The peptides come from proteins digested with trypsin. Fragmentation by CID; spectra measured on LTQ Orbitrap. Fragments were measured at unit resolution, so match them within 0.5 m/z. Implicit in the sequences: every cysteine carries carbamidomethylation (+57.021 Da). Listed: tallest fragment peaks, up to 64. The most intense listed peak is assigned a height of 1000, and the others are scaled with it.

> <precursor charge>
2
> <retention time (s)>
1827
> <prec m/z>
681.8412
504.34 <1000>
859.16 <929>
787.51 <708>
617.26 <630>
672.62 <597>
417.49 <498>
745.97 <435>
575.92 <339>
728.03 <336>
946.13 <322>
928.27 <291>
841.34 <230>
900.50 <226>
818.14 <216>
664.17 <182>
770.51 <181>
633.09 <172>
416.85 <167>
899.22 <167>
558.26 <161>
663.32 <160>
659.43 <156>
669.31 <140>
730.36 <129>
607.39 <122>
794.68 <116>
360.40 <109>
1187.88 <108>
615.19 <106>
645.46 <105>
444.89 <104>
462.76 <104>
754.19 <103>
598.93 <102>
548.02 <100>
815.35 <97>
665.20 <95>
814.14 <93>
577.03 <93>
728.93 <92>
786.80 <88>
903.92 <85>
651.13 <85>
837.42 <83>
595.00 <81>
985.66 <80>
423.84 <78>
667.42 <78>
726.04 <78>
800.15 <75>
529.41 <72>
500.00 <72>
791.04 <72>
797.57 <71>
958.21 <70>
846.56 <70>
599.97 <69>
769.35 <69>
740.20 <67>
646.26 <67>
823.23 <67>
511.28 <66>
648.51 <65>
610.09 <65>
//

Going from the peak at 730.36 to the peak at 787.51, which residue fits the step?
The observed gap, 57.15, agrees with the residue mass of glycine (G), 57.02.

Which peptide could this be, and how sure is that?
MDSEIGLLSGGQR
Reliability: 99%
Competing matches: none found

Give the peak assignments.
y5	504.34
y6	617.26
y7	730.36
y8	787.51
y9	900.50
b5	575.92
b6	633.09
b8	859.16
b9	946.13
y8-H2O	769.35
b4-H2O	444.89
b5-H2O	558.26
b6-H2O	615.19
b8-H2O	841.34
b9-H2O	928.27
a5	548.02
parent-H2O^2	672.62
b5 isotope	577.03